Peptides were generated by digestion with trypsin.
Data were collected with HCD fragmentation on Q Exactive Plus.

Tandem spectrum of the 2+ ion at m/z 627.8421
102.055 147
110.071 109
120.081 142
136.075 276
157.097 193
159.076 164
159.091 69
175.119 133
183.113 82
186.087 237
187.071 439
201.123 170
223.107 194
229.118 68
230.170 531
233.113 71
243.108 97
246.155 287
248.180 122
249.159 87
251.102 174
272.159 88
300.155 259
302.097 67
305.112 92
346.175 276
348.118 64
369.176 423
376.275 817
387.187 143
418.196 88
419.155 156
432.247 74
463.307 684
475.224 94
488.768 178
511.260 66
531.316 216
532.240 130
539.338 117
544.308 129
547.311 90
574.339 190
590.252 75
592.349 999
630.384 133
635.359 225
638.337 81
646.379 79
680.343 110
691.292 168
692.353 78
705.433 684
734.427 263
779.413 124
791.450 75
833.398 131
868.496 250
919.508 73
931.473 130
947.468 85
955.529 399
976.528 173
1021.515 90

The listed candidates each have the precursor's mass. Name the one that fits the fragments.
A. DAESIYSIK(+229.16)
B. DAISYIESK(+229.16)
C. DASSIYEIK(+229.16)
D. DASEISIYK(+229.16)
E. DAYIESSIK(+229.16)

The answer is B. b and y ions matched in the spectrum: 2 for A, 9 for B, 2 for C, 3 for D and 2 for E.

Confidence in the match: 0.99
Marked peaks: y3 = 592.349 | y1 = 376.275 | y4 = 705.433 | y2 = 463.307 | intact tag = 230.170 | b2 = 187.071 | b4-H2O = 369.176 | y6 = 955.529 | Y immonium = 136.075 | b3 = 300.155 | y5 = 868.496 | internal SY-CO = 223.107 | y3-H2O = 574.339 | internal SY = 251.102 | internal IS = 201.123 | a2 = 159.076 | E immonium = 102.055 | b4 = 387.187 | b5-H2O = 532.240 | a3 = 272.159 | internal IS-H2O = 183.113